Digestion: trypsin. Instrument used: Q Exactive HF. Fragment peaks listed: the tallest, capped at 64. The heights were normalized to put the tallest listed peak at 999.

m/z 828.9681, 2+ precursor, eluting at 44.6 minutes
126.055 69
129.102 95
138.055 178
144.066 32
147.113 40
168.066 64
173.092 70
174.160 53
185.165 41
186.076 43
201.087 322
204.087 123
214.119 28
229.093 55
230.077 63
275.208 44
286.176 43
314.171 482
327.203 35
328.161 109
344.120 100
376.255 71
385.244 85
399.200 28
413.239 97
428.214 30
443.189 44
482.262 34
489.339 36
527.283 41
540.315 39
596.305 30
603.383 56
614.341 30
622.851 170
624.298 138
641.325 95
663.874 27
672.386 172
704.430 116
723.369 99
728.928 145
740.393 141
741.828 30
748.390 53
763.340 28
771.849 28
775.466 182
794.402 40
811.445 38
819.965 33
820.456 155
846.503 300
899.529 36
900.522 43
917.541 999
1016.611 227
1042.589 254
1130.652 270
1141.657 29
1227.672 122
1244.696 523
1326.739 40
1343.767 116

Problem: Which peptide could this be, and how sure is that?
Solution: AELVNNVAAATNLTKK
ID confidence: firm, 99%

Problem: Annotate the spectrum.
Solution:
129.10 y1-H2O
147.11 y1
173.09 a2
201.09 b2
214.12 int VN
229.09 int NN
275.21 y2
286.18 a3
314.17 b3
327.20 int LVN
328.16 int VNN
376.26 y3
385.24 a4
399.20 int NNVA
413.24 b4
489.34 y4
527.28 b5
603.38 y5
614.34 y12-NH3(2+)
622.85 y12(2+)
624.30 b6-NH3
641.33 b6
663.87 y13-NH3(2+)
672.39 y13(2+)
704.43 y6
723.37 b7-NH3
728.93 y14(2+)
740.39 b7
775.47 y7
794.40 b8-NH3
819.97 precursor-H2O(2+)
820.46 precursor-NH3(2+)
846.50 y8
899.53 y9-H2O
900.52 y9-NH3
917.54 y9
1016.61 y10
1130.65 y11
1227.67 y12-NH3
1244.70 y12
1326.74 y13-NH3
1343.77 y13

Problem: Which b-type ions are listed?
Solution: b2, b3, b4, b5, b6 and b7.

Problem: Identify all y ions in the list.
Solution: y1, y2, y3, y4, y5, y6, y7, y8, y9, y10, y11, y12, y13 and y14.

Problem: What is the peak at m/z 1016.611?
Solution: It is y10 at m/z 1016.611: the last 10 residues (VAAATNLTKK), charge 1+.

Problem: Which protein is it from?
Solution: DNA-binding protein HU (C6Y08_17160, A0A241RTJ4, Lactiplantibacillus pentosus), residues 5 to 20; the same sequence is also encoded elsewhere (other genes: 1).